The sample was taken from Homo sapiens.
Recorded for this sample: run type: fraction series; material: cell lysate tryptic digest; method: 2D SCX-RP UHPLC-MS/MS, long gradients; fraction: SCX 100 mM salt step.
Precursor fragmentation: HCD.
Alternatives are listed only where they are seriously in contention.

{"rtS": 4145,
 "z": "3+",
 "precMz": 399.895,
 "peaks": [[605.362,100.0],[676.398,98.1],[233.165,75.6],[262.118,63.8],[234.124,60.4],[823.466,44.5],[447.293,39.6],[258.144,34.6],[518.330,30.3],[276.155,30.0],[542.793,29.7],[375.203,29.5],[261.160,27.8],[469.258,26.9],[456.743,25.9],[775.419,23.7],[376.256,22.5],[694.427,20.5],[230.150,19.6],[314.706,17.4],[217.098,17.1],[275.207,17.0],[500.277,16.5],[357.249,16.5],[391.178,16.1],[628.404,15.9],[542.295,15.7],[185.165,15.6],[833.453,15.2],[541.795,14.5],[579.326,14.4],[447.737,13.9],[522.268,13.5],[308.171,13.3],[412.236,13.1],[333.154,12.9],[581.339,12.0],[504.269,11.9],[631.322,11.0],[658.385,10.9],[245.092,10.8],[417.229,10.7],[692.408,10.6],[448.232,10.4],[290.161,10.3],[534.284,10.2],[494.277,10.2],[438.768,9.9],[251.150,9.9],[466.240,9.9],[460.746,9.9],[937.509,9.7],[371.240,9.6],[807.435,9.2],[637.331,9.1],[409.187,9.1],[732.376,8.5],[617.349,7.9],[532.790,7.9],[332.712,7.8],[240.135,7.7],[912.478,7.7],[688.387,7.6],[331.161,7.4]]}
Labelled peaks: y2+ 275.207; y3+ 376.256; y4+ 447.293; y5+ 518.330; y6+ 605.362; y7+ 676.398; y8+ 823.466; y8++ 412.236; y9+ 937.509; y9++ 469.258; y10++ 542.793; b2+ 261.160; b3+ 375.203; b4+ 522.268; y7-H2O+ 658.385; y9-NH3++ 460.746; y10-NH3++ 534.284; a2+ 233.165; a4+ 494.277; internal TK 230.150; internal FN-CO 234.124; internal FN 262.118; internal SAAT 331.161; internal NFA 333.154; internal FNF 409.187
Proposed peptide: LFNFASAATKK - almost certain
Modifications: none
Formula: C56H88N14O15
Calculated mass: 1196.6554 Da
Intensity explained: 60%
Bonds covered: 9 of 10
Protein's organism: Homo sapiens
Observed mass: 1196.663 Da
Residues whose order the peaks leave open: none